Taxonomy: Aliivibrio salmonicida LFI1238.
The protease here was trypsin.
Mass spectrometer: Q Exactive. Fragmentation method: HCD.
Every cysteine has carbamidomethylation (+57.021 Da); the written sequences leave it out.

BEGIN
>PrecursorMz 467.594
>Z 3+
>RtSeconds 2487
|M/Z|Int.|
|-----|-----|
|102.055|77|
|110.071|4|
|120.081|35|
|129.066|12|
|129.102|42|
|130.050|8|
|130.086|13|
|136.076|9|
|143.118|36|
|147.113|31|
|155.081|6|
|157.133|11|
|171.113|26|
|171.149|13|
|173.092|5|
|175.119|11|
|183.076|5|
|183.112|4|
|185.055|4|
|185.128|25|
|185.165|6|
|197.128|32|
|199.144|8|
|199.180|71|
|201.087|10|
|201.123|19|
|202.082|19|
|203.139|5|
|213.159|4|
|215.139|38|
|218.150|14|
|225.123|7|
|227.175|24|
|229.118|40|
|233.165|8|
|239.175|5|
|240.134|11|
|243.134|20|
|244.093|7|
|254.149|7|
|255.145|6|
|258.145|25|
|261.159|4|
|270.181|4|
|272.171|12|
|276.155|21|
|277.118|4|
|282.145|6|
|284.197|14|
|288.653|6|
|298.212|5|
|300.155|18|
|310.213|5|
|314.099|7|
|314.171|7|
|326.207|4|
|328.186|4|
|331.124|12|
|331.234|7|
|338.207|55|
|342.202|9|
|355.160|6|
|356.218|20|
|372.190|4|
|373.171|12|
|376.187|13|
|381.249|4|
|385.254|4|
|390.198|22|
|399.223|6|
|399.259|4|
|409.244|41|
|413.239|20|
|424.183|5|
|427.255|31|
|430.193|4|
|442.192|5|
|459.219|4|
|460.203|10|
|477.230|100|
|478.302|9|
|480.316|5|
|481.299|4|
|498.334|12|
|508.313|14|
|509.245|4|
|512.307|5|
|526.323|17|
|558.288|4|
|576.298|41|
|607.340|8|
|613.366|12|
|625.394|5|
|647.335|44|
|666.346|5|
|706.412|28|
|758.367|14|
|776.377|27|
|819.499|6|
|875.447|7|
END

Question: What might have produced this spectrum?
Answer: EILAVVEAVSNEK [secure]

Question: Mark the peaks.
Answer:
147.113 y1 +K
276.155 y2 +E
390.198 y3 +N
477.230 y4 +S
576.298 y5 +V
288.653 y5 2+
647.335 y6 +A
776.377 y7 +E
875.447 y8 +V
243.134 b2 +EI
356.218 b3 +L
427.255 b4 +A
526.323 b5 +V
625.394 b6 +V
129.102 y1-H2O
130.086 y1-NH3
258.145 y2-H2O
372.190 y3-H2O
373.171 y3-NH3
459.219 y4-H2O
460.203 y4-NH3
558.288 y5-H2O
758.367 y7-H2O
225.123 b2-H2O
338.207 b3-H2O
409.244 b4-H2O
508.313 b5-H2O
102.055 a1
215.139 a2
399.259 a4
143.118 int. AV-CO
157.133 int. LA-CO
171.113 int. AV
171.149 int. VV-CO
173.092 int. EA-CO
183.076 int. EA-H2O
185.128 int. LA
199.144 int. VV
199.180 int. IL-CO
201.087 int. EA
201.123 int. VE-CO
202.082 int. SN
227.175 int. IL
229.118 int. VE
244.093 int. NE
270.181 int. AVV
282.145 int. VEA-H2O
284.197 int. LAV
298.212 int. ILA
300.155 int. VEA
328.186 int. VVE
331.124 int. SNE
399.223 int. AVVE
430.193 int. VSNE

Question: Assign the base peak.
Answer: The signal at m/z 477.230 corresponds to y4, namely the last 4 residues (SNEK), charge 1+.